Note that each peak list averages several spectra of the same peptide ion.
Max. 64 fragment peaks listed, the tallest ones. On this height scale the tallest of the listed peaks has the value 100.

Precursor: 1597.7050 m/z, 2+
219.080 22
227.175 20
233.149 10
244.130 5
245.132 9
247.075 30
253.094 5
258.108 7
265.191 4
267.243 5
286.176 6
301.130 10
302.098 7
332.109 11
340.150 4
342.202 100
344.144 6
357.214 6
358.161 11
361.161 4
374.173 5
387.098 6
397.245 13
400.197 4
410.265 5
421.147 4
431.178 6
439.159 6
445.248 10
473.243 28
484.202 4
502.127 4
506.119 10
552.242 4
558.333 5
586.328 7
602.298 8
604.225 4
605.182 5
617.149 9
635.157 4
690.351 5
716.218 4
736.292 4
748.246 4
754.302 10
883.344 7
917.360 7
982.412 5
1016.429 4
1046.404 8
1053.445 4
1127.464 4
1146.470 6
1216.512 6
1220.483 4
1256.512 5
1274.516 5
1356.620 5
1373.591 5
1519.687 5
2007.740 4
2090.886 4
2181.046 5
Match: LIDMLEDC[Carbamidomethyl]DDVQEVYHN[Deamidated]GEISDEVAATL [probable]
Elemental formula: C134H208N32O54S2 | Backbone bonds with an ion: 9 of 27 | From protein: Probable transcriptional regulatory protein YebC (yebC, P0A8A0) | Residues: 219-246 | Species: Escherichia coli | Order not fixed by the main ion series: E6-D10, V11-V14, H16-N17, G18-A26, T27-L28
Fragment assignments: 233.15 = y2 +TL, 1356.62 = y13, 1519.69 = y14 +Y, 227.18 = b2 +LI, 342.20 = b3 +D, 473.24 = b4 +M, 586.33 = b5 +L, 1220.48 = b10, 2090.89 = b17, 286.18 = y3-H2O, 357.21 = y4-H2O, 445.25 = a4, 558.33 = a5, 244.13 = int AAT, 302.10 = int N[Deamidated]GE, 332.11 = int SDE, 340.15 = int LED-H2O, 344.14 = int DEV, 358.16 = int LED, 374.17 = int MLE, 400.20 = int VYH, 431.18 = int SDEV, 439.16 = int HN[Deamidated]GE, 506.12 = int DC[Carbamidomethyl]DD

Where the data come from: Taxon: Escherichia coli. Precursors were fragmented using HCD.